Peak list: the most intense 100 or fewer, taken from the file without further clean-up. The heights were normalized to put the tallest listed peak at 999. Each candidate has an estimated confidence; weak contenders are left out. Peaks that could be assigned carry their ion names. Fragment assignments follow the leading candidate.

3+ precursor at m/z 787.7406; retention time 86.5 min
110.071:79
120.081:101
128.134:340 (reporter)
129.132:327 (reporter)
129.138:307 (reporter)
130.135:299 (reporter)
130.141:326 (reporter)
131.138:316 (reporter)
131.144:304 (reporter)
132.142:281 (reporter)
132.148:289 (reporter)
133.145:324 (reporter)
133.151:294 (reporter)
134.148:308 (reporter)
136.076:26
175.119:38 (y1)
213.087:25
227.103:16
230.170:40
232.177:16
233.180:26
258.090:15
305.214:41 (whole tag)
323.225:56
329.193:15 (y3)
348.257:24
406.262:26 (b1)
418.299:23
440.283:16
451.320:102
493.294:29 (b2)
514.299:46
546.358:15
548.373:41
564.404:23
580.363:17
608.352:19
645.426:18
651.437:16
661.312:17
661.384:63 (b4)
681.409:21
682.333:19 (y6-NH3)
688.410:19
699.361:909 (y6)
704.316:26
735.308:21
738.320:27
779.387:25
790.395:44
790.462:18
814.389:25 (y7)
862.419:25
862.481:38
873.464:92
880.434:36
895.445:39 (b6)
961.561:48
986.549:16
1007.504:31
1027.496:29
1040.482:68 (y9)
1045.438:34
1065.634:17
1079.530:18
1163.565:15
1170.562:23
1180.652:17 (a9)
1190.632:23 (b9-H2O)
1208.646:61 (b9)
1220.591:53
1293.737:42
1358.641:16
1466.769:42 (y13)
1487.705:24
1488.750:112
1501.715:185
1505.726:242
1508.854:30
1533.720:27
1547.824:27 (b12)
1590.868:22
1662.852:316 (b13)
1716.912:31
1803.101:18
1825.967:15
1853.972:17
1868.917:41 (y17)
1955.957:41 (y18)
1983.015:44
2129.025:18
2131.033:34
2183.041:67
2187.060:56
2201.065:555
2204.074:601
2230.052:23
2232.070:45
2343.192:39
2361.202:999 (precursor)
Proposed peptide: (tmtpro)-TSPAPDILSLPEDPC(cam)LGPR with a sodium ion in place of a proton (+21.982 Da); the site is not settled (probable, 90%)
Precursor neutral mass: 2360.200 Da

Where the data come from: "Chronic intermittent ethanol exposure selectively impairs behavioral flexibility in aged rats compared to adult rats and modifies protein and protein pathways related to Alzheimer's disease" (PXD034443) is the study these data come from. Taxon: Rattus norvegicus. Sample details: material: hippocampus; time: aged (70 weeks old at start); tmt mix: ethanol gavage and water gavage rats; fraction: 20. Proteins were proteolysed with trypsin. Measurements were performed with Q Exactive HF as the instrument.